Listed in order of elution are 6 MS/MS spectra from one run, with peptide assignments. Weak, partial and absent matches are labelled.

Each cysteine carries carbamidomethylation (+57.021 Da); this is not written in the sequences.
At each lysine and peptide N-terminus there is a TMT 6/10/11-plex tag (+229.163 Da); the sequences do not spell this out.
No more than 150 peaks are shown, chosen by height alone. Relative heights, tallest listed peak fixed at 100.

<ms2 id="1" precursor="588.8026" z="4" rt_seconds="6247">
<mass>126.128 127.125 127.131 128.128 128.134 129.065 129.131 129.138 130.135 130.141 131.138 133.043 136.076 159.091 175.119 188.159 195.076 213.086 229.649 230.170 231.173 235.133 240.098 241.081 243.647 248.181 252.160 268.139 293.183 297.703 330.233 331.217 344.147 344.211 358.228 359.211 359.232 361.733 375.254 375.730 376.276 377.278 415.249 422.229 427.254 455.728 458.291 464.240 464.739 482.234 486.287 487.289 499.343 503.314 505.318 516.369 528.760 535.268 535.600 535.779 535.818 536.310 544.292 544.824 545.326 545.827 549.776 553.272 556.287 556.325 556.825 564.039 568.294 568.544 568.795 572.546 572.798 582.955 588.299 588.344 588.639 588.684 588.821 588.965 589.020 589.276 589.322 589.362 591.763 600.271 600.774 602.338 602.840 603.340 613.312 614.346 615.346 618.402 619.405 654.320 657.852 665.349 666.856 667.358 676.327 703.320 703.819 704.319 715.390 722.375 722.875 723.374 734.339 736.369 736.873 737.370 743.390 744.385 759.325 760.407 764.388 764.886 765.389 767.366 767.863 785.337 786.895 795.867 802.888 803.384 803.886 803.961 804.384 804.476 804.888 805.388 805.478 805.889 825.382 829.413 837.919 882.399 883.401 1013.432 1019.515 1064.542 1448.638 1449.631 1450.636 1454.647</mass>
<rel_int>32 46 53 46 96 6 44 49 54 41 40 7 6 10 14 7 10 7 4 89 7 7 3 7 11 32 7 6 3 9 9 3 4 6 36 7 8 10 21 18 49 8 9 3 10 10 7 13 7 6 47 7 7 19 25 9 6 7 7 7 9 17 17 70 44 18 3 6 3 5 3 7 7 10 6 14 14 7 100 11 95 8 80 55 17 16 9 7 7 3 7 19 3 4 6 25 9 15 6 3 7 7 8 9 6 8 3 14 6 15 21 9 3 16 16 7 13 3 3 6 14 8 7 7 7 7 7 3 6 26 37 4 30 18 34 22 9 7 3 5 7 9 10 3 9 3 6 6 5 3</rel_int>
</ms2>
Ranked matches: {"QQQEM(ox)EEDQRWLEK as its M+1 isotope": "90%"}
Matched intensity: 49% | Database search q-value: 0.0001 | Protein match: Focal adhesion kinase 1 (PTK2, Q05397) | Position in protein: 815-828 | Neutral mass: 2351.181 Da (M+1 peak)
Peak identities: 126.128 = tag reporter, 127.125 = tag reporter, 127.131 = tag reporter, 128.128 = tag reporter, 128.134 = tag reporter, 129.131 = tag reporter, 129.138 = tag reporter, 130.135 = tag reporter, 130.141 = tag reporter, 131.138 = tag reporter, 159.091 = imm. W, 230.170 = tag ion, 231.173 = tag ion isotope, 330.233 = a1, 358.228 = b1, 359.232 = b1 isotope, 376.276 = y1, 377.278 = y1 isotope, 458.291 = a2, 486.287 = b2, 487.289 = b2 isotope, 505.318 = y2, 535.818 = y6-H2O++, 536.310 = y6-NH3++, 544.824 = y6++, 545.326 = y6++ isotope, 545.827 = y6++ 2nd isotope, 572.546 = parent-CH4SO++++, 572.798 = parent-CH4SO++++ isotope, 602.338 = y7++, 602.840 = y7++ isotope, 603.340 = y7++ 2nd isotope, 614.346 = b3, 615.346 = b3 isotope, 618.402 = y3, 619.405 = y3 isotope, 657.852 = y8-H2O++, 666.856 = y8++, 667.358 = y8++ isotope, 715.390 = a4, 722.375 = y9-H2O++, 722.875 = y9-H2O++ isotope, 723.374 = y9-H2O++ 2nd isotope, 743.390 = b4, 804.476 = y4, 805.478 = y4 isotope

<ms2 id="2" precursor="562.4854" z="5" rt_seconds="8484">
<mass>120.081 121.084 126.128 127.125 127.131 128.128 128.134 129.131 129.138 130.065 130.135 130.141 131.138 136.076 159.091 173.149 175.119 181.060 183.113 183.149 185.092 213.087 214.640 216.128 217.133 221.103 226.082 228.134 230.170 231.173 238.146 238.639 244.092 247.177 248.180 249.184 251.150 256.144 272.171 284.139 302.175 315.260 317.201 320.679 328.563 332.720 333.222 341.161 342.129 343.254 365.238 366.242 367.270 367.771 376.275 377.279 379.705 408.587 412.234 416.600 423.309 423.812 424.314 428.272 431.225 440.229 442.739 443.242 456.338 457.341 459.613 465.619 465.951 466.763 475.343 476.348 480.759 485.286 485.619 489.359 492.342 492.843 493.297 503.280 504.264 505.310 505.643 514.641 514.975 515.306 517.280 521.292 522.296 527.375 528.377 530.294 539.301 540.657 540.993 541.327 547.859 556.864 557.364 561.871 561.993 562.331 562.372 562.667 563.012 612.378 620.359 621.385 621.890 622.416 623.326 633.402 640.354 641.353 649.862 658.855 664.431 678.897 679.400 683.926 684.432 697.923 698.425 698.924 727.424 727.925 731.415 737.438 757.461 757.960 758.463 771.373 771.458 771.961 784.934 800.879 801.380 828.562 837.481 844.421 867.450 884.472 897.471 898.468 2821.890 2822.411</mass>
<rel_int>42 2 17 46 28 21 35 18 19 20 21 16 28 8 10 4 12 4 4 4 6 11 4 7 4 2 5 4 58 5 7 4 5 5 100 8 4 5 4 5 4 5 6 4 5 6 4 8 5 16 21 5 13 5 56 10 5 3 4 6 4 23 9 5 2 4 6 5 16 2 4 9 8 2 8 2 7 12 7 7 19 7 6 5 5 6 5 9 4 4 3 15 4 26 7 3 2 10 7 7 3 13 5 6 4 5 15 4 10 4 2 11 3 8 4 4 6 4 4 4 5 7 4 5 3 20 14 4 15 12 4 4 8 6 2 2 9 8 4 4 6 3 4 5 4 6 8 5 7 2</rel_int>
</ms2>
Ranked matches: {"QYPWGVVQVENENHCDFVK as its M+2 isotope": "40%", "QYPWGVVQVENEN(deam)HCDFVK as its M+1 isotope": "25%", "QYPWGVVQVEN(deam)ENHCDFVK as its M+1 isotope": "20%", "QYPWGVVQ(deam)VENENHCDFVK as its M+1 isotope": "5%"}
Neutral mass: 2807.391 Da (M+2 peak)
Peak identities (best match): 120.081 = imm. F, 121.084 = imm. F isotope, 126.128 = tag reporter, 127.125 = tag reporter, 127.131 = tag reporter, 128.128 = tag reporter, 128.134 = tag reporter, 129.131 = tag reporter, 129.138 = tag reporter, 130.135 = tag reporter, 130.141 = tag reporter, 131.138 = tag reporter, 136.076 = imm. Y, 159.091 = imm. W, 230.170 = tag ion, 231.173 = tag ion isotope, 341.161 = internal-PWG, 376.275 = y1, 377.279 = y1 isotope, 440.229 = y5-H2O++, 475.343 = y2, 476.348 = y2 isotope, 493.297 = a2, 503.280 = b2-H2O, 504.264 = b2-NH3, 521.292 = b2, 522.296 = b2 isotope, 539.301 = internal-PWGVV, 622.416 = y3, 737.438 = y4, 801.380 = y11-H2O++, 844.421 = b5-NH3, 897.471 = y5, 898.468 = y5 isotope

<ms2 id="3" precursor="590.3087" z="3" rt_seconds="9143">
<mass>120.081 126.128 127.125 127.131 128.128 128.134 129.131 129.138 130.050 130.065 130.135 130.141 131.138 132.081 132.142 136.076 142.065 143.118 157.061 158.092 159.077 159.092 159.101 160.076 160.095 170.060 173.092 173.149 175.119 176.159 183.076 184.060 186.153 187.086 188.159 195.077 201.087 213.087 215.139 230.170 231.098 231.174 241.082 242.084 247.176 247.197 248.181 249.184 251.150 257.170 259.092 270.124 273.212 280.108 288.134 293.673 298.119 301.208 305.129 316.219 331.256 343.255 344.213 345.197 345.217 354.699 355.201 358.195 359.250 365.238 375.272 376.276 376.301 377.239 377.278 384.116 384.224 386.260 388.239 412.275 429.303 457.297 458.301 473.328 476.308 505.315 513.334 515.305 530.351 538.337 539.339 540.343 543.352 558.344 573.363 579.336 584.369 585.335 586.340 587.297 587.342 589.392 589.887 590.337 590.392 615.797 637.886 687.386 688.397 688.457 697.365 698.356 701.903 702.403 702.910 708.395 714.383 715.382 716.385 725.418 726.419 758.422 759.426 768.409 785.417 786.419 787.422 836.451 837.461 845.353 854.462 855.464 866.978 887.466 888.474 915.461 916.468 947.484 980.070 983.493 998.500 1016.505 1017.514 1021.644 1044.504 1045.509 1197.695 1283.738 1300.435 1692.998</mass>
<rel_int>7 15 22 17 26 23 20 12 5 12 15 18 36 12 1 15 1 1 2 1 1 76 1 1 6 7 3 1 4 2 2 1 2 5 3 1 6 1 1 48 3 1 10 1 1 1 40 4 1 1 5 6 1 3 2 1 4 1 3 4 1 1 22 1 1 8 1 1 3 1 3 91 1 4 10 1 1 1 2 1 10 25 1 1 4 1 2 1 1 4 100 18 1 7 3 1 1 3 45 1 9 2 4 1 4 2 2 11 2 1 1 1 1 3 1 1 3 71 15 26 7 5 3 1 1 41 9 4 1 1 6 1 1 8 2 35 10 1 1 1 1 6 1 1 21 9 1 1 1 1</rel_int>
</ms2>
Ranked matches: {"NLQ(deam)EAEEWYK": "99%"}
Matched intensity: 82% | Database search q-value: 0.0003 | Neutral mass: 1767.904 Da
Peak identities: 126.128 = tag reporter, 127.125 = tag reporter, 127.131 = tag reporter, 128.128 = tag reporter, 128.134 = tag reporter, 129.131 = tag reporter, 129.138 = tag reporter, 130.135 = tag reporter, 130.141 = tag reporter, 131.138 = tag reporter, 132.142 = tag reporter isotope, 136.076 = imm. Y, 159.092 = imm. W, 160.095 = imm. W isotope, 173.092 = internal-EA-CO, 183.076 = internal-EA-H2O, 201.087 = internal-EA, 230.170 = tag ion, 231.098 = internal-Q(deam)E-CO, 231.174 = tag ion isotope, 241.082 = internal-Q(deam)E-H2O, 242.084 = internal-Q(deam)E-H2O isotope, 259.092 = internal-Q(deam)E, 316.219 = a1, 344.213 = b1, 345.217 = b1 isotope, 354.699 = y3-NH3++, 355.201 = y3-NH3++ isotope, 359.250 = y1-NH3, 376.276 = y1, 377.278 = y1 isotope, 429.303 = a2, 457.297 = b2, 458.301 = b2 isotope, 539.339 = y2, 540.343 = y2 isotope, 558.344 = a3, 586.340 = b3, 587.342 = b3 isotope, 687.386 = a4, 698.356 = b4-NH3, 708.395 = y3-NH3, 715.382 = b4, 716.385 = b4 isotope, 725.418 = y3, 726.419 = y3 isotope, 758.422 = a5, 759.426 = a5 isotope, 768.409 = b5-H2O, 786.419 = b5, 787.422 = b5 isotope, 836.451 = y4-H2O, 837.461 = y4-H2O isotope, 854.462 = y4, 855.464 = y4 isotope, 887.466 = a6, 888.474 = a6 isotope, 915.461 = b6, 916.468 = b6 isotope, 1016.505 = a7, 1017.514 = a7 isotope, 1044.504 = b7, 1045.509 = b7 isotope

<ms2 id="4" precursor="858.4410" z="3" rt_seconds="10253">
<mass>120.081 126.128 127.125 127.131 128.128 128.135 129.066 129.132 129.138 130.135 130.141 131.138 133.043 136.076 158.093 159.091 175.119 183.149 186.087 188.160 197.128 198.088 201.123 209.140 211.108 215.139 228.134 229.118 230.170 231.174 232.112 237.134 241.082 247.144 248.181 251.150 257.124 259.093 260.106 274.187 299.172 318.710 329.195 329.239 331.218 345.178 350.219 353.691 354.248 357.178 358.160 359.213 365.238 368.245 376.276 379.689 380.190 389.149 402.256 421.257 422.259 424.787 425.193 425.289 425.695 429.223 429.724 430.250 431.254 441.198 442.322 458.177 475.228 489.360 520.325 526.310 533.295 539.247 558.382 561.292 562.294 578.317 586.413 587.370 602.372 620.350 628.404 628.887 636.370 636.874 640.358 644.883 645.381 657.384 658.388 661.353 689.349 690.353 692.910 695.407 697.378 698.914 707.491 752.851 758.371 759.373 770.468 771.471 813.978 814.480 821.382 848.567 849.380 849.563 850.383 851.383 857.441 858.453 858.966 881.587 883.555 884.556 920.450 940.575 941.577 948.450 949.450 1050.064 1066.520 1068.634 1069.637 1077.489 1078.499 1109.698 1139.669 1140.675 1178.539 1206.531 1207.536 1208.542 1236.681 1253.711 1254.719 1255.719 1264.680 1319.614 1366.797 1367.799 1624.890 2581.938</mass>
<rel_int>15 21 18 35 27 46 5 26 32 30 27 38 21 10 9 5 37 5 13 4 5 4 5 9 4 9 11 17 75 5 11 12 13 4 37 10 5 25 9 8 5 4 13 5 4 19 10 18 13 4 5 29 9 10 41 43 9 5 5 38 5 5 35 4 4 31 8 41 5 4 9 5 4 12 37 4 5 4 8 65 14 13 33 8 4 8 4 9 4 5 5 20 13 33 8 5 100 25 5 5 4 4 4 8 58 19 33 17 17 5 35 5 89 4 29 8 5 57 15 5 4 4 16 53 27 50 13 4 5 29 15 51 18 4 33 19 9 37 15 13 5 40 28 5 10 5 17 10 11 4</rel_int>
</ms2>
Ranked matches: {"EAMQCVEELNAQGLLHVFVR as its M+1 isotope": "90%"}
Matched intensity: 71% | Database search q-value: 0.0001 | Protein match: Eukaryotic translation initiation factor 4 gamma 3 (EIF4G3, O43432) | Position in protein: 1241-1260 | Neutral mass: 2572.301 Da (M+1 peak)
Peak identities: 120.081 = imm. F, 126.128 = tag reporter, 127.125 = tag reporter, 127.131 = tag reporter, 128.128 = tag reporter, 128.135 = tag reporter, 129.132 = tag reporter, 129.138 = tag reporter, 130.135 = tag reporter, 130.141 = tag reporter, 131.138 = tag reporter, 133.043 = imm. C(cam), 158.093 = y1-NH3, 175.119 = y1, 186.087 = internal-NA, 201.123 = internal-VE-CO, 209.140 = internal-HV-CO, 211.108 = internal-VE-H2O, 228.134 = internal-LN, 229.118 = internal-VE, 230.170 = tag ion, 231.174 = tag ion isotope, 232.112 = internal-MQ-CO, 237.134 = internal-HV, 241.082 = internal-EE-H2O, 247.144 = internal-VF, 251.150 = internal-LH, 257.124 = internal-AQG, 259.093 = internal-EE, 260.106 = internal-MQ, 274.187 = y2, 299.172 = internal-LNA, 329.195 = y5++, 331.218 = a1, 350.219 = internal-LHV, 357.178 = internal-ELN, 358.160 = internal-VEE, 359.213 = b1, 389.149 = internal-CVE, 402.256 = a2, 421.257 = y3, 422.259 = y3 isotope, 430.250 = b2, 431.254 = b2 isotope, 520.325 = y4, 526.310 = y9-NH3++, 533.295 = a3, 561.292 = b3, 562.294 = b3 isotope, 640.358 = y5-NH3, 657.384 = y5, 658.388 = y5 isotope, 661.353 = a4, 689.349 = b4, 690.353 = b4 isotope, 770.468 = y6, 771.471 = y6 isotope, 821.382 = a5, 849.380 = b5, 850.383 = b5 isotope, 851.383 = b5 2nd isotope, 883.555 = y7, 884.556 = y7 isotope, 920.450 = a6, 940.575 = y8, 941.577 = y8 isotope, 948.450 = b6, 949.450 = b6 isotope, 1068.634 = y9, 1069.637 = y9 isotope, 1077.489 = b7, 1078.499 = b7 isotope, 1139.669 = y10, 1140.675 = y10 isotope, 1178.539 = a8, 1206.531 = b8, 1207.536 = b8 isotope, 1208.542 = b8 2nd isotope, 1236.681 = y11-NH3, 1253.711 = y11, 1254.719 = y11 isotope, 1255.719 = y11 2nd isotope, 1319.614 = b9, 1366.797 = y12, 1367.799 = y12 isotope, 1624.890 = y14

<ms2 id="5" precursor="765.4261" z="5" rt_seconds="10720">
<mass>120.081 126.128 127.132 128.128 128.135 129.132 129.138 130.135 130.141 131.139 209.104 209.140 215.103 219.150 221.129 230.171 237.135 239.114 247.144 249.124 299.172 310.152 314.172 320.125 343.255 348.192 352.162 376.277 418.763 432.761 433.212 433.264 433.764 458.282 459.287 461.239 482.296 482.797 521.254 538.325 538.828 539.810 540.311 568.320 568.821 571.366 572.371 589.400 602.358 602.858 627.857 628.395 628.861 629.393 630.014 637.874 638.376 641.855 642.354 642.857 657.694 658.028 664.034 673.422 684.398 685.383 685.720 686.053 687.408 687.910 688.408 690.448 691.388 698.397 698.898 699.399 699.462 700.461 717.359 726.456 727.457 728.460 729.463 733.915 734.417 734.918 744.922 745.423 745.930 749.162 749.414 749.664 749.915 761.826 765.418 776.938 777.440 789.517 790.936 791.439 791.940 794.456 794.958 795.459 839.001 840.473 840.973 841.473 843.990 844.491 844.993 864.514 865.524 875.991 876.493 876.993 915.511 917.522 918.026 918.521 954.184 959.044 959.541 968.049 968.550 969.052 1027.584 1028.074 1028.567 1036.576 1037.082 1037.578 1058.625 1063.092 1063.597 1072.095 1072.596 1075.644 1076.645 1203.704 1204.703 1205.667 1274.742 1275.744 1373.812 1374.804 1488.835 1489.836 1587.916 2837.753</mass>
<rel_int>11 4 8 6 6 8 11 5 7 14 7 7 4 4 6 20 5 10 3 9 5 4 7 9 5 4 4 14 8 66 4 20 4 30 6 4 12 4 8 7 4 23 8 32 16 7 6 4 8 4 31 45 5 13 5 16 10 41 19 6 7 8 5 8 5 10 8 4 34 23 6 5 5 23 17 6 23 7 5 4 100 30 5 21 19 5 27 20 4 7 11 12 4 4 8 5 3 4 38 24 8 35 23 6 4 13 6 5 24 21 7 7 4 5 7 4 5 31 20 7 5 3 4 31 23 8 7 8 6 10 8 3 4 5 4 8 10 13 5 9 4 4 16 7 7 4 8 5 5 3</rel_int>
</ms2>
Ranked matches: {"IDLGVHVDGFIANVAHTFVVDVAQGTQVTGRK as its M+1 isotope": "99%"}
Matched intensity: 89% | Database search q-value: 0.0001 | Protein match: Proliferation-associated protein 2G4 (PA2G4, Q9UQ80) | Position in protein: 108-139 | Neutral mass: 3822.094 Da (M+1 peak)
Peak identities: 120.081 = imm. F, 126.128 = tag reporter, 127.132 = tag reporter, 128.128 = tag reporter, 128.135 = tag reporter, 129.132 = tag reporter, 129.138 = tag reporter, 130.135 = tag reporter, 130.141 = tag reporter, 131.139 = tag reporter, 209.104 = internal-AH, 209.140 = internal-VH-CO, 215.103 = internal-VD, 219.150 = internal-FV-CO, 221.129 = internal-TF-CO, 230.171 = tag ion, 237.135 = internal-VH, 239.114 = internal-HT, 247.144 = internal-FV, 249.124 = internal-TF, 299.172 = internal-IAN, 310.152 = internal-AHT, 314.172 = internal-VVD, 320.125 = internal-DGF, 343.255 = b1, 348.192 = internal-TFV, 352.162 = internal-HVD, 376.277 = y1, 432.761 = b6++, 433.212 = internal-DGFI, 433.264 = b6++ isotope, 433.764 = b6++ 2nd isotope, 458.282 = b2, 459.287 = b2 isotope, 461.239 = internal-FVVD, 482.296 = b7++, 482.797 = b7++ isotope, 538.325 = y8++, 538.828 = y8++ isotope, 539.810 = b8++, 540.311 = b8++ isotope, 568.320 = b9++, 568.821 = b9++ isotope, 571.366 = b3, 572.371 = b3 isotope, 589.400 = y3, 602.358 = y9++, 602.858 = y9++ isotope, 628.395 = b4, 629.393 = b4 isotope, 630.014 = b16+++, 637.874 = y10++, 638.376 = y10++ isotope, 641.855 = b10++, 642.354 = b10++ isotope, 642.857 = b10++ 2nd isotope, 673.422 = y4-NH3, 687.408 = y11++, 687.910 = y11++ isotope, 688.408 = y11++ 2nd isotope, 690.448 = y4, 691.388 = y17+++, 698.397 = b11++, 698.898 = b11++ isotope, 699.399 = b11++ 2nd isotope, 699.462 = a5, 700.461 = a5 isotope, 727.457 = b5, 728.460 = b5 isotope, 729.463 = b5 2nd isotope, 733.915 = b12++, 734.417 = b12++ isotope, 734.918 = b12++ 2nd isotope, 744.922 = y12++, 745.423 = y12++ isotope, 745.930 = y12++ 2nd isotope, 761.826 = parent-NH3^5, 789.517 = y5, 790.936 = b13++, 791.439 = b13++ isotope, 791.940 = b13++ 2nd isotope, 794.456 = y13++, 794.958 = y13++ isotope, 795.459 = y13++ 2nd isotope, 840.473 = b14++, 840.973 = b14++ isotope, 841.473 = b14++ 2nd isotope, 843.990 = y14++, 844.491 = y14++ isotope, 844.993 = y14++ 2nd isotope, 864.514 = b6, 865.524 = b6 isotope, 875.991 = b15++, 876.493 = b15++ isotope, 876.993 = b15++ 2nd isotope, 915.511 = y24+++, 917.522 = y15++, 918.026 = y15++ isotope, 918.521 = y15++ 2nd isotope, 959.044 = y16-H2O++, 959.541 = y16-H2O++ isotope, 968.049 = y16++, 968.550 = y16++ isotope, 969.052 = y16++ 2nd isotope, 1036.576 = y17++, 1037.082 = y17++ isotope, 1037.578 = y17++ 2nd isotope, 1058.625 = y8-NH3, 1063.092 = y18-H2O++, 1063.597 = y18-H2O++ isotope, 1072.095 = y18++, 1072.596 = y18++ isotope, 1075.644 = y8, 1076.645 = y8 isotope, 1203.704 = y9, 1204.703 = y9 isotope, 1205.667 = y21-NH3++, 1274.742 = y10, 1275.744 = y10 isotope, 1373.812 = y11, 1374.804 = y11 isotope, 1488.835 = y12, 1489.836 = y12 isotope, 1587.916 = y13

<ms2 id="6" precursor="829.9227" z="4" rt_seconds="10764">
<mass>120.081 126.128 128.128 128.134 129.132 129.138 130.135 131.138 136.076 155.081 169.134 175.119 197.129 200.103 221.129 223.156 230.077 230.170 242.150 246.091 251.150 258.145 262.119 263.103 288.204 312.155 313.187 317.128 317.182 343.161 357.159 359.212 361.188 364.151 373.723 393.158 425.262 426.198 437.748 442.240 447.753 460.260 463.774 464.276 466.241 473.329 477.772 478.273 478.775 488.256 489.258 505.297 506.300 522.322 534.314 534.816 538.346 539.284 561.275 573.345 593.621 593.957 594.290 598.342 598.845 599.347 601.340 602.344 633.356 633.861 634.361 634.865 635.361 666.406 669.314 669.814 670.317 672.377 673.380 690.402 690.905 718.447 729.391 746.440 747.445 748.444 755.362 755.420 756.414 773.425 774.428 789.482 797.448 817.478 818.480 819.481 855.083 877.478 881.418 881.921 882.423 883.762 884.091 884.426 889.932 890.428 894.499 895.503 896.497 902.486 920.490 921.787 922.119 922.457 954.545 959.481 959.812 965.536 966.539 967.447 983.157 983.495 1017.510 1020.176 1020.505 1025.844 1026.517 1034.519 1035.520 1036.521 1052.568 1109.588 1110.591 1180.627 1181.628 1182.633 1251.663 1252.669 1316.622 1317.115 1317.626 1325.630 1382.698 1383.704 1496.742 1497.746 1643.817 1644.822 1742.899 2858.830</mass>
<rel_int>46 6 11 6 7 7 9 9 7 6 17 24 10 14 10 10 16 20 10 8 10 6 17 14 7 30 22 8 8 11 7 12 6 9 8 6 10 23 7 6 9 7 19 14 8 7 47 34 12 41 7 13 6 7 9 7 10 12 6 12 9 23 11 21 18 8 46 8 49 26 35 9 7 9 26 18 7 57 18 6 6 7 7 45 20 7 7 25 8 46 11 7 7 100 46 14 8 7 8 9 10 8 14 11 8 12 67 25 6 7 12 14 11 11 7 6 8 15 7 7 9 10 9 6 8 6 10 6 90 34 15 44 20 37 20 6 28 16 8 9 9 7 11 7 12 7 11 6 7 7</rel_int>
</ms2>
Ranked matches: {"EELATFDPVDNIVFNMAAGSAPMQLHLR as its M+1 isotope": "95%"}
Matched intensity: 54% | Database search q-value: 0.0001 | Protein match: Apolipoprotein M (APOM, O95445) | Position in protein: 58-85 | Neutral mass: 3315.662 Da (M+1 peak)
Peak identities: 120.081 = imm. F, 126.128 = tag reporter, 128.128 = tag reporter, 128.134 = tag reporter, 129.132 = tag reporter, 129.138 = tag reporter, 130.135 = tag reporter, 131.138 = tag reporter, 169.134 = internal-PV-CO, 175.119 = y1, 197.129 = internal-PV, 200.103 = internal-AAG, 223.156 = internal-LH-CO, 230.077 = internal-DN, 230.170 = tag ion, 242.150 = internal-QL, 246.091 = internal-NM, 251.150 = internal-LH, 262.119 = internal-FN, 263.103 = internal-FD, 288.204 = y2, 312.155 = internal-DPV, 317.128 = internal-NMA, 343.161 = internal-DNI, 357.159 = internal-PMQ, 359.212 = b1, 361.188 = internal-VFN, 364.151 = internal-TFD, 393.158 = internal-FNM, 425.262 = y3, 426.198 = internal-PVDN, 447.753 = y7++, 460.260 = a2, 488.256 = b2, 489.258 = b2 isotope, 538.346 = y4, 539.284 = internal-PVDNI, 573.345 = a3, 601.340 = b3, 602.344 = b3 isotope, 666.406 = y5, 672.377 = b4, 673.380 = b4 isotope, 755.420 = b5-H2O, 773.425 = b5, 774.428 = b5 isotope, 797.448 = y6, 877.478 = y7-NH3, 894.499 = y7, 895.503 = y7 isotope, 902.486 = b6-H2O, 920.490 = b6, 965.536 = y8, 966.539 = y8 isotope, 1017.510 = b7-H2O, 1034.519 = y19-NH3++, 1035.520 = b7, 1036.521 = b7 isotope, 1052.568 = y9, 1109.588 = y10, 1110.591 = y10 isotope, 1180.627 = y11, 1181.628 = y11 isotope, 1182.633 = y11 2nd isotope, 1251.663 = y12, 1252.669 = y12 isotope, 1382.698 = y13, 1383.704 = y13 isotope, 1496.742 = y14, 1497.746 = y14 isotope, 1643.817 = y15, 1644.822 = y15 isotope, 1742.899 = y16

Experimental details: The sample derives from Homo sapiens. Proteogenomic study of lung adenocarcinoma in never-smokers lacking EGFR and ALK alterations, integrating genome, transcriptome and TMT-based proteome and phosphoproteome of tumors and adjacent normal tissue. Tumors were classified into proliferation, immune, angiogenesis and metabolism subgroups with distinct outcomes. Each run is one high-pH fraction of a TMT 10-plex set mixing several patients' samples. Conditions of this sample: material: lung tissue; clinical group: never-smoker lung adenocarcinoma without EGFR or ALK alteration; extract: tryptic peptides, high-pH reversed-phase fraction, global proteome; fraction: 22. The proteins had been digested by trypsin. Mass spectrometer: Q Exactive. Fragmentation method: HCD.